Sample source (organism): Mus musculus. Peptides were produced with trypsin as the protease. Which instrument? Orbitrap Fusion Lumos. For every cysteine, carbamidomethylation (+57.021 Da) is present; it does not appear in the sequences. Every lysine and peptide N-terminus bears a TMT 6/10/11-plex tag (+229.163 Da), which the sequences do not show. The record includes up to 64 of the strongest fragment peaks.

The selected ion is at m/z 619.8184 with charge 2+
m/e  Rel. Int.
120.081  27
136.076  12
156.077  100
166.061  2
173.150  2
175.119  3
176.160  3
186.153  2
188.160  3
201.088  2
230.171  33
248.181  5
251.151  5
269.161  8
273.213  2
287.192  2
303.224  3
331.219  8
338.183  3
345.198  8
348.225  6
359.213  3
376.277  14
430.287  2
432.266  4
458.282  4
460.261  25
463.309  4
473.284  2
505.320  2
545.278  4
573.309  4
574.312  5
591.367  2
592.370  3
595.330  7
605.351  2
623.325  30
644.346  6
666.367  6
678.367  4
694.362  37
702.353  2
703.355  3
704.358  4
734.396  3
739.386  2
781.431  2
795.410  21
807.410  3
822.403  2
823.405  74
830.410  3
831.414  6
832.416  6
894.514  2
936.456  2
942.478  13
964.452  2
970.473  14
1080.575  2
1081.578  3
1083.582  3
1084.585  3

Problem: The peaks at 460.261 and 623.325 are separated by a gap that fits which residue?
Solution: Measured gap 163.064 versus residue mass 163.063: a match to tyrosine (Y).

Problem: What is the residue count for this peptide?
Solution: Peptide length = 8 residues.

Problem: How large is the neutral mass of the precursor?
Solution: 1237.622 Da, i.e. (m/z − 1.00728) × 2.

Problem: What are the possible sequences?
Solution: TEYAEFLH (99%)

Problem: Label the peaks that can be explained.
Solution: F immonium at 120.081, Y immonium at 136.076, y1 at 156.077, int(AE) at 201.088, cleaved tag at 230.171, y2-18 at 251.151, y2 at 269.161, a1 at 303.224, b1 at 331.219, a2 at 432.266, b2 at 460.261, y4 at 545.278, a3 at 595.330, b3 at 623.325, a4 at 666.367, b4 at 694.362, a5 at 795.410, b5 at 823.405, a6 at 942.478, b6 at 970.473

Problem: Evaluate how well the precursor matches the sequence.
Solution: Calc. m/z 619.8164, error +3.3 ppm.